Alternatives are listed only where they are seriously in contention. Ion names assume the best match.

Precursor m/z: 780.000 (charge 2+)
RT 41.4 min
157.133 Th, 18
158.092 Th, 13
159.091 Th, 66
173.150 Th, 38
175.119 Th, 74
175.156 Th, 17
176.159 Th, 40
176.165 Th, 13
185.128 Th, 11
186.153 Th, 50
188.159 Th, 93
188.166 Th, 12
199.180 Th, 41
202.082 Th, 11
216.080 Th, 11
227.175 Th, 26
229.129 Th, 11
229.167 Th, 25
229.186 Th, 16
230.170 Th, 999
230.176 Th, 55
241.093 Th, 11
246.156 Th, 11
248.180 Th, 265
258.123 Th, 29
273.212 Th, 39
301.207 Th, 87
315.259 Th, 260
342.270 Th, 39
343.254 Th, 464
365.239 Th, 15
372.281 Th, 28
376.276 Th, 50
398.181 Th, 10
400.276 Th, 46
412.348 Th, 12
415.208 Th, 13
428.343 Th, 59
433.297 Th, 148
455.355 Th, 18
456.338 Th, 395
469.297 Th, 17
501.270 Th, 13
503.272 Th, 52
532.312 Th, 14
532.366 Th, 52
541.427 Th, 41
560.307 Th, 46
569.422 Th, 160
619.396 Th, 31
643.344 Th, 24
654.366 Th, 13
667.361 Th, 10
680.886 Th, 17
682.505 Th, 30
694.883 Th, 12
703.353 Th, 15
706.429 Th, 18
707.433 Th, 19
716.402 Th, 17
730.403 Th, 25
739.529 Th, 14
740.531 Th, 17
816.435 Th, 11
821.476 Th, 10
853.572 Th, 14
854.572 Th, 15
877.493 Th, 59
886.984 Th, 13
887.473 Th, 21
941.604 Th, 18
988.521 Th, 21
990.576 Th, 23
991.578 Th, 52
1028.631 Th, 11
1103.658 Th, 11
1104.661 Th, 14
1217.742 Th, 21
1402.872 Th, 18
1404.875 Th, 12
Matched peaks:
376.276 y1 +K(+229.16)
433.297 y2 +G
532.366 y3 +V
619.396 y4 +S
706.429 y5 +S
877.493 y7 +GN
990.576 y8 +I
1103.658 y9 +I
343.254 b1 +(+229.16)-I
456.338 b2 +L
569.422 b3 +I
682.505 b4 +I
739.529 b5 +G
853.572 b6 +N
315.259 a1
428.343 a2
541.427 a3
230.170 whole tag
854.572 b6 iso1
1104.661 y9 iso1
Best match: (+229.16)-ILIIGNSSVGK(+229.16) [35%]; or (+229.16)-LLIIGNSSVGK(+229.16) [30%]; or (+229.16)-LLLIGNSSVGK(+229.16) [30%]
Observed mass: 1557.985 Da

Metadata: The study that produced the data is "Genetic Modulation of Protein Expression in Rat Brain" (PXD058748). Organism: Rattus norvegicus. Conditions of this sample: material: whole brain. Enzyme used for proteolysis: trypsin. Instrument: Orbitrap Fusion, HCD.